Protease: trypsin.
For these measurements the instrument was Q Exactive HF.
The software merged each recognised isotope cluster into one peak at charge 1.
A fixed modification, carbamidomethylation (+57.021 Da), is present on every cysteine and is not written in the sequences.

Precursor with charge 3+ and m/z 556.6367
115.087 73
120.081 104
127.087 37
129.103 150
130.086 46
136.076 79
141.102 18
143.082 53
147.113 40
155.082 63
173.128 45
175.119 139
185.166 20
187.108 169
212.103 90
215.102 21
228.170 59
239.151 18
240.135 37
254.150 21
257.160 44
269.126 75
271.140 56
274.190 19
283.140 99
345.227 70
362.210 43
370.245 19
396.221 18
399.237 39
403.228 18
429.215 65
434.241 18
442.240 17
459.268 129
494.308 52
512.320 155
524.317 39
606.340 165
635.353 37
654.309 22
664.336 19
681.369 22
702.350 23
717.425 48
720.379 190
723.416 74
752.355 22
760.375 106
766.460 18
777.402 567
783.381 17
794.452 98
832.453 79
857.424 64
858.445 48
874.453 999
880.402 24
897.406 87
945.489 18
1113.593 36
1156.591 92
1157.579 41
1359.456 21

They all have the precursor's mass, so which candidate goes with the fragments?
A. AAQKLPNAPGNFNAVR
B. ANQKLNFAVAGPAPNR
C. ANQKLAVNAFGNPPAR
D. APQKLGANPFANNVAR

A
For the b and y ions, the match counts are 17 for A, 4 for B, 3 for C and 3 for D.

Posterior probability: 99%
Matched peaks:
a2	115.087
F immonium	120.081
internal-PG-CO	127.087
b2	143.082
internal-PG	155.082
y1	175.119
internal-PN	212.103
y2-NH3	257.160
internal-PGN	269.126
b3	271.140
y2	274.190
internal-PNA	283.140
y3	345.227
b7^2+	362.210
internal-QKL	370.245
internal-LPNA	396.221
b4	399.237
y8-NH3^2+	429.215
y4-NH3	442.240
y4	459.268
b5-H2O	494.308
b5	512.320
y5	606.340
y6	720.379
b7	723.416
y7-NH3	760.375
a8	766.460
y7	777.402
b8	794.452
y8-NH3	857.424
y8	874.453
y9	945.489
y11	1156.591